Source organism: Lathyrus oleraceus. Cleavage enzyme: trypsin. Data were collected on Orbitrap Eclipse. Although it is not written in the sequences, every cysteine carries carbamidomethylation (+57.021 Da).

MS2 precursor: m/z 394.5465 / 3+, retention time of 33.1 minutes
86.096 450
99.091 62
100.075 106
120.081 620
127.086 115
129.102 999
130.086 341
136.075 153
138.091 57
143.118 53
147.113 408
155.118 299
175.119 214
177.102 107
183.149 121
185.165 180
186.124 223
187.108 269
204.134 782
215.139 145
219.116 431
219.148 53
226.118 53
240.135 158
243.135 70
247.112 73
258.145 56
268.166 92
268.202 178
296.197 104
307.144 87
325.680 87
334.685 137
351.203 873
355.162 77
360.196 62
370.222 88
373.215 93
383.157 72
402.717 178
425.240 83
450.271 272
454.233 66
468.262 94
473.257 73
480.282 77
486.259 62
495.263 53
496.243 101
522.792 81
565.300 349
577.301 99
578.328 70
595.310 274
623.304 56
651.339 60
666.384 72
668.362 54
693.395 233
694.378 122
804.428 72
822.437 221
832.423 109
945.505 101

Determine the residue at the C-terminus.
Lysine, i.e. K.

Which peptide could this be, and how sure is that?
M(+15.99)VIEKDVFGK, probability 0.99

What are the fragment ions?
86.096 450 imm. L/I
99.091 62 unknown
100.075 106 unknown
120.081 620 imm. F
127.086 115 unknown
129.102 999 y1-H2O
130.086 341 y1-NH3
136.075 153 unknown
138.091 57 unknown
143.118 53 unknown
147.113 408 y1
155.118 299 unknown
175.119 214 unknown
177.102 107 unknown
183.149 121 unknown
185.165 180 unknown
186.124 223 y2-H2O
187.108 269 y2-NH3
204.134 782 y2
215.139 145 int. IE-CO
219.116 431 a2
219.148 53 unknown
226.118 53 unknown
240.135 158 int. EK-H2O
243.135 70 int. IE
247.112 73 b2
258.145 56 int. EK
268.166 92 unknown
268.202 178 unknown
296.197 104 b3-CH4SO
307.144 87 unknown
325.680 87 unknown
334.685 137 unknown
351.203 873 y3
355.162 77 unknown
360.196 62 b3
370.222 88 unknown
373.215 93 prec-CH4SO 3+
383.157 72 unknown
402.717 178 y7-H2O 2+
425.240 83 b4-CH4SO
450.271 272 y4
454.233 66 unknown
468.262 94 y8 2+
473.257 73 unknown
480.282 77 unknown
486.259 62 int. IEKD
495.263 53 unknown
496.243 101 unknown
522.792 81 unknown
565.300 349 y5
577.301 99 unknown
578.328 70 unknown
595.310 274 unknown
623.304 56 unknown
651.339 60 unknown
666.384 72 unknown
668.362 54 b6-CH4SO
693.395 233 y6
694.378 122 unknown
804.428 72 y7-H2O
822.437 221 y7
832.423 109 unknown
945.505 101 unknown

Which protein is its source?
DUF6821 domain-containing protein (KIW84_012363, A0A9D5BHD1, Pisum sativum), residues 102 to 111.

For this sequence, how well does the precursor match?
With a calculated m/z of 394.5460, the error comes to +1.2 ppm.

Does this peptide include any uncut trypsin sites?
The count is 1, after K5.

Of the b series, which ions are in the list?
b2 and b3.